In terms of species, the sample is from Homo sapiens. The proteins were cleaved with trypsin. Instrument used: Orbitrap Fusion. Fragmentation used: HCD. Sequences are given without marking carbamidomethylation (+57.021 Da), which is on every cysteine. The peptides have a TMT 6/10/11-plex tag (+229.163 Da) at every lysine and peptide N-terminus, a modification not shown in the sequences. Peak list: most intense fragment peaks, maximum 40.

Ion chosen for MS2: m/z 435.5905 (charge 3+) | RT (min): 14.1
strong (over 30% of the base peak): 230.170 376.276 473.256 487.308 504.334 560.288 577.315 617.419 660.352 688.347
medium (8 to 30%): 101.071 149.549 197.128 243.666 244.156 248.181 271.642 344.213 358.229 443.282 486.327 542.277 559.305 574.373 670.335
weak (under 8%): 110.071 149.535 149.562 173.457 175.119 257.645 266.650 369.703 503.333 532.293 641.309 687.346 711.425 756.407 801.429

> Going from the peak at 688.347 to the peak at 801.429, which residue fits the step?
A gap of 113.082 fits leucine or isoleucine (L/I), residue mass 113.084.

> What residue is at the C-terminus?
K, lysine.

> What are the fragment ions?
376.276  y(1) +K
504.334  y(2) +Q
617.419  y(3) +L
358.229  b(1) +Q
473.256  b(2) +D
560.288  b(3) +S
688.347  b(4) +Q
801.429  b(5) +L
486.327  y(2)-18
487.308  y(2)-17
244.156  y(2)-17^2
542.277  b(3)-18
670.335  b(4)-18
532.293  a(3)
660.352  a(4)
101.071  imm(Q)
230.170  cleaved tag

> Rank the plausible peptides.
QDSQLQK
Confidence: secure
Alternative assignments: none

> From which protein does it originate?
Zinc-alpha-2-glycoprotein (AZGP1, P25311), residues 85 to 91.

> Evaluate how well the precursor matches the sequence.
Calculation gives m/z 435.5907, hence an error of -0.4 ppm.